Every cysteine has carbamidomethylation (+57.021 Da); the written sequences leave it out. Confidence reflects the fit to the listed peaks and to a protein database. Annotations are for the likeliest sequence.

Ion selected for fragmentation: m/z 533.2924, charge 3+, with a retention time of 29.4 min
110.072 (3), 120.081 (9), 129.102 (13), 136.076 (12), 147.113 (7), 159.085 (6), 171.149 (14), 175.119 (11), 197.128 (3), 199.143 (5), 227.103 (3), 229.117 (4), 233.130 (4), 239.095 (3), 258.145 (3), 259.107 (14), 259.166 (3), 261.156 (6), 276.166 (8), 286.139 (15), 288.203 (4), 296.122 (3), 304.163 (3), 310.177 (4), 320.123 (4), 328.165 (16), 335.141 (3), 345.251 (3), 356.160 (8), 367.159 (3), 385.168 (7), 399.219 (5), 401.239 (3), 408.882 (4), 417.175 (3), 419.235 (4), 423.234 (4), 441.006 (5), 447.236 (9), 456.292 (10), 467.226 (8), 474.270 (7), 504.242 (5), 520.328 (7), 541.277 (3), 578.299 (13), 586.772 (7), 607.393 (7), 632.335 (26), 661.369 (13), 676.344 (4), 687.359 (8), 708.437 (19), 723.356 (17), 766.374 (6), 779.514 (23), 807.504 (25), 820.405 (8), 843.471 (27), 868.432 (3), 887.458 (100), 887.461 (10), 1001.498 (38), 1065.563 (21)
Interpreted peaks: y(8) = 1001.498; a(2) = 171.149; y(5) = 661.369; y(1)-H2O = 129.102; imm(Y) = 136.076; y(7) = 887.461; y(3) = 447.236; y(1) = 147.113; b(2) = 199.143; y(2) = 310.177; imm(H) = 110.072
Putative peptide: VVGEVINPETIHYK
Conf.: 99%
Elemental formula: C73H116N18O22 | Mass error: +2.6 ppm | Cleavages seen: 7 of 13 | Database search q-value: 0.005 | Neutral mass: 1596.855 Da | Residues whose order the peaks leave open: G3-I6, P8-E9, T10-I11

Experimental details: Species: Chlamydomonas reinhardtii. Sample details: material: cells, membrane-enriched pellet; treatment: control (UV-B blocked); time: 16 h; medium: High Salt Medium. The digestion used trypsin. MS instrument: Q Exactive HF.